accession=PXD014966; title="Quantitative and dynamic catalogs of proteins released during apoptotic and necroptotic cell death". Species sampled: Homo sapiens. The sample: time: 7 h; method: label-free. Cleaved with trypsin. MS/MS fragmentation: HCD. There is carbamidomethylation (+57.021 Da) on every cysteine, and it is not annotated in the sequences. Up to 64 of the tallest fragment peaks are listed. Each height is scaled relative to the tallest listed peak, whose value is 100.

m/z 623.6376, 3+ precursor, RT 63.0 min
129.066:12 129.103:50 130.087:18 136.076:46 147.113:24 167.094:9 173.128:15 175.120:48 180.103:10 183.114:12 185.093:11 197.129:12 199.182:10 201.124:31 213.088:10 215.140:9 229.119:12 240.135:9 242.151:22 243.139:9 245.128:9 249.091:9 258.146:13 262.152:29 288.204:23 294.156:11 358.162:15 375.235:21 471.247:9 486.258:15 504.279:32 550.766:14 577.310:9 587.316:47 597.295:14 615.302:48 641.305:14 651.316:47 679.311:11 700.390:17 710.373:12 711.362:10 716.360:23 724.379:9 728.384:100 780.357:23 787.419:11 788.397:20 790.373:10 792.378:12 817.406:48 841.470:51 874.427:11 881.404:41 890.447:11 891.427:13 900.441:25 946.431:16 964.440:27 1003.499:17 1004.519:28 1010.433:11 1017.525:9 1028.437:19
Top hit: KEDLELIM[+15.9949]TEM[+15.9949]EISR - confident
Monoisotopic mass: 1867.8907 Da
Intensity explained: 61%
Bond coverage: 12 of 14
Source protein: Huntingtin-interacting protein K (HYPK, Q9NX55)
Protein's organism: Homo sapiens
Measured neutral mass: 1867.891 Da
Stretches of unproven order: K1-E2, D3-L4
Matched peaks: 173.128 = int. IS-CO, 175.120 = y1, 183.114 = int. IS-H2O, 201.124 = int. IS, 229.119 = int. DL, 240.135 = b2-H2O, 245.128 = y2-NH3, 249.091 = int. M[+15.9949]T, 258.146 = b2, 262.152 = y2, 358.162 = int. EDL, 375.235 = y3, 471.247 = int. DLEL, 486.258 = b4, 504.279 = y4, 587.316 = y5-CH4SO, 597.295 = b5-H2O, 615.302 = b5, 651.316 = y5, 700.390 = a6, 710.373 = b6-H2O, 711.362 = b6-NH3, 716.360 = y6-CH4SO, 728.384 = b6, 780.357 = y6, 817.406 = y7-CH4SO, 841.470 = b7, 881.404 = y7, 964.440 = y8-CH4SO, 1010.433 = y8-H2O, 1028.437 = y8